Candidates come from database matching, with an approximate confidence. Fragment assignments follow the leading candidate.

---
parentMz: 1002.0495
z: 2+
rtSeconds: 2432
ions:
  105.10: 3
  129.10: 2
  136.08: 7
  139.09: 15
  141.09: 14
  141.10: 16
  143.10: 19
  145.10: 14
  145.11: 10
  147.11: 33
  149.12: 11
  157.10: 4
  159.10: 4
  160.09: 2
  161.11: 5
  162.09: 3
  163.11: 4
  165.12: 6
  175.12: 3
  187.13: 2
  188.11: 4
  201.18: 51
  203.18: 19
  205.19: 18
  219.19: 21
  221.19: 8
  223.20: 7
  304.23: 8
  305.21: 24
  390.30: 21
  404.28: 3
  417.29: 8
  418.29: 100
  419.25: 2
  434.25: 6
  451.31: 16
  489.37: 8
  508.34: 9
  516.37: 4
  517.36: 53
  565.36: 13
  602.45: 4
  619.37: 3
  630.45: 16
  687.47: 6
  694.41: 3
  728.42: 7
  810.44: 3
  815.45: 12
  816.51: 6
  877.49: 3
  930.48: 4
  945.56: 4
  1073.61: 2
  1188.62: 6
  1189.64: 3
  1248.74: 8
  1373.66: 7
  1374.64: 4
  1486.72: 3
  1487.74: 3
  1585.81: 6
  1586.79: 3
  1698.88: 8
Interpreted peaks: immonium Y = 136.08, whole tag = 305.21, a1+ = 390.30, b1+ = 418.29, y1+ = 451.31, a2+ = 489.37, y2+ = 508.34, b2+ = 517.36, y3+ = 565.36, a3+ = 602.45, b3+ = 630.45, b4+ = 687.47, y4+ = 728.42, y5+ = 815.45, b5+ = 816.51, y6+ = 930.48, b6+ = 945.56, b7+ = 1073.61, b8+ = 1188.62, y10+ = 1373.66, y11+ = 1486.72, y11+ isotope = 1487.74, y12+ = 1585.81
Suggested sequence: (+304.21)-IVLGQ(+0.98)EQDSYGGK(+304.21) (prob. 0.98)
Modifications: an iTRAQ 8-plex tag on the N-terminus, deamidation on Q5 and an iTRAQ 8-plex tag on K13
Calculated mass: 2002.0832 Da
Mass error: +0.6 ppm
Share of listed intensity explained: 48%
Bond coverage: 12 of 12
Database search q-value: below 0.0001
From protein: Serum amyloid P-component (APCS, P02743)
Protein positions: 150-162
Stretches of unproven order: none

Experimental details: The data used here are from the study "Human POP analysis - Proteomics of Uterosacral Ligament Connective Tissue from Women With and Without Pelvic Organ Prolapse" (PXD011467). In terms of species, the sample is from Homo sapiens. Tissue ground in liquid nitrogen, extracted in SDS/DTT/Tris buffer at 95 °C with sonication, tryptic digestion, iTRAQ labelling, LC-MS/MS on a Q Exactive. Conditions of this sample: material: uterosacral ligament connective tissue. The peptides result from digestion with trypsin. Recorded on Q Exactive.